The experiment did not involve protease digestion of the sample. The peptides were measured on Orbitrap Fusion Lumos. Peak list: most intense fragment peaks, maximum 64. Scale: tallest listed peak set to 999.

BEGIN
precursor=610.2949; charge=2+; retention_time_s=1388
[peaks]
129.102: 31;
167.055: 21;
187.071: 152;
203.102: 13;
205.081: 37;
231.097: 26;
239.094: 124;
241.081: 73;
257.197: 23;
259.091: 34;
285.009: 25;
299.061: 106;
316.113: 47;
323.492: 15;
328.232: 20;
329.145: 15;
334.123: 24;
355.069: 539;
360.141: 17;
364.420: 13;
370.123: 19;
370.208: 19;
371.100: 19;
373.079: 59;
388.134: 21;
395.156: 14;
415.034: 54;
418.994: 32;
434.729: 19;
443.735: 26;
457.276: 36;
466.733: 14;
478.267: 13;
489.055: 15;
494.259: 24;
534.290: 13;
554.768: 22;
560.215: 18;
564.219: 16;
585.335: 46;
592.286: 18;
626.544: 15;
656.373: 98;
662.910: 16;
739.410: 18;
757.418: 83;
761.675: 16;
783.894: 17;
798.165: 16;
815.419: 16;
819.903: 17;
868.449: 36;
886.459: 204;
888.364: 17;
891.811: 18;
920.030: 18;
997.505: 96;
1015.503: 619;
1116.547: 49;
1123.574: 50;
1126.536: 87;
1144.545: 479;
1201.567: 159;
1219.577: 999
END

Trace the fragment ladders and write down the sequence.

Precursor (2+) at m/z 610.2949: neutral mass 1218.575 Da.

y ladder, read from the C-terminal end, beginning with water plus a proton (19.018):
y ion 205.081: +186.063 = possibly W, or A + D, or E + G (order not shown)
y ion 334.123: +129.042 = E
y ion 564.219: +230.096 = possibly E + T, or M + V (order not shown)
Last y ion to whole peptide (MH+): 655.36 = an open gap

In the b series, reading runs from the N-terminus and begins at a proton (1.007):
b2 257.197: +256.190 = a gap consistent with K + K
b3 328.232: +71.035 = A
b4 457.276: +129.044 = E
b ion 585.335: +128.059 = possibly Q, or A + G (order not shown)
b ion 656.373: +71.038 = A
b ion 757.418: +101.045 = T
b ion 886.459: +129.041 = E
b ion 1015.503: +129.044 = E
b ion 1144.545: +129.042 = E
Beyond the last b ion, up to the whole peptide (MH+, less water): 57.03 = G

Result: {256.190}AE{128.059}ATEEEG, incomplete where a mass is shown.

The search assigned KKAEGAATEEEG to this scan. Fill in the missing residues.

KK accounts for the 256.190 gap (calc. 256.190).
GA accounts for the 128.059 gap (calc. 128.059).
Whole peptide: calculated 1218.573 Da, measured 1218.575.

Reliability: very strong
Ions assigned: [(205.08, "y2"), (334.12, "y3"), (564.22, "y5"), (257.20, "b2"), (328.23, "b3"), (457.28, "b4"), (585.34, "b6"), (656.37, "b7"), (757.42, "b8"), (886.46, "b9"), (443.74, "b9++"), (1015.50, "b10"), (1144.55, "b11"), (187.07, "y2-H2O"), (316.11, "y3-H2O"), (739.41, "b8-H2O"), (370.21, "b8-H2O++"), (868.45, "b9-H2O"), (434.73, "b9-H2O++"), (1126.54, "b11-H2O"), (1116.55, "a11"), (1219.58, "parent"), (203.10, "internal-TE-CO"), (231.10, "internal-TE"), (241.08, "internal-EE-H2O"), (259.09, "internal-EE"), (329.15, "internal-AEGA"), (360.14, "internal-TEE"), (370.12, "internal-EEE-H2O"), (388.13, "internal-EEE")]